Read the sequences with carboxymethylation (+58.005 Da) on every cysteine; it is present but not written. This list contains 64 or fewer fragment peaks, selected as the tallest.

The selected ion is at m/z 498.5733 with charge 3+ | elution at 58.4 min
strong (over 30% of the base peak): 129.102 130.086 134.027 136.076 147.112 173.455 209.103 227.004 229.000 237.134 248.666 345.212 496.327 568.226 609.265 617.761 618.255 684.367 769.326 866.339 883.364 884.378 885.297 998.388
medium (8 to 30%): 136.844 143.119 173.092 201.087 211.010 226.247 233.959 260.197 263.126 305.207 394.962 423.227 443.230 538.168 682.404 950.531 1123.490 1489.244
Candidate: HAVEGDCDIHVLK (99%)
Modifications: only the fixed ones | Calculated monoisotopic mass: 1492.6980 Da | Explained intensity: 37% | Backbone bonds with an ion: 7 of 12 | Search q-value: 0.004 | Species: Bos taurus
What each peak is: 147.112 y(1)+; 260.197 y(2)+; 496.327 y(4)+; 248.666 y(4)++; 305.207 y(5)++; 443.230 y(7)++; 209.103 b(2)+; 609.265 b(6)+; 885.297 b(8)+; 998.388 b(9)+; 568.226 b(10)++; 617.761 b(11)++; 129.102 y(1)-H2O+; 130.086 y(1)-NH3+

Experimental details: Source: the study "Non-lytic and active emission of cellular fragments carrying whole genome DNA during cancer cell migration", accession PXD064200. Origin (species): Mus musculus. The study characterises large non-lytic cellular fragments, termed motile vesicles (MoVes), released by migrating cancer cells, and asks whether they carry genomic DNA and distinct proteins. Vesicle proteins isolated from the conditioned medium of mouse 4T1 breast cancer cells were profiled by LC-MS/MS. Only one run is deposited here, so no comparisons are supported. The digestion used trypsin. Instrument of acquisition: Orbitrap Fusion.